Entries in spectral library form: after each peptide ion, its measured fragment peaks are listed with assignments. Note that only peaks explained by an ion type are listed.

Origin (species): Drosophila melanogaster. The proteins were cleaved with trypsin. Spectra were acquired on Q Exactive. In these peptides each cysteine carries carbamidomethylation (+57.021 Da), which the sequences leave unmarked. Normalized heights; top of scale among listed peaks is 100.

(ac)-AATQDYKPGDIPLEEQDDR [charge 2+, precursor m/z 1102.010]
(175.118 m/z, 4) y1,
(244.093 m/z, 1) int(QD),
(268.129 m/z, 3) b3-H2O,
(286.139 m/z, 4) b3,
(290.145 m/z, 5) y2,
(345.139 m/z, 6) int(TQD),
(396.185 m/z, 1) b4-H2O,
(416.178 m/z, 5) int(ATQD),
(511.213 m/z, 1) b5-H2O,
(529.225 m/z, 7) b5,
(533.229 m/z, 1) y4,
(662.273 m/z, 2) y5,
(756.371 m/z, 3) y13 2+,
(1001.457 m/z, 11) y8,
(1089.485 m/z, 6) b10,
(1114.530 m/z, 8) y9,
(1383.639 m/z, 36) y12,
(1674.797 m/z, 9) y14,
(2203.012 m/z, 100) p
How sure: high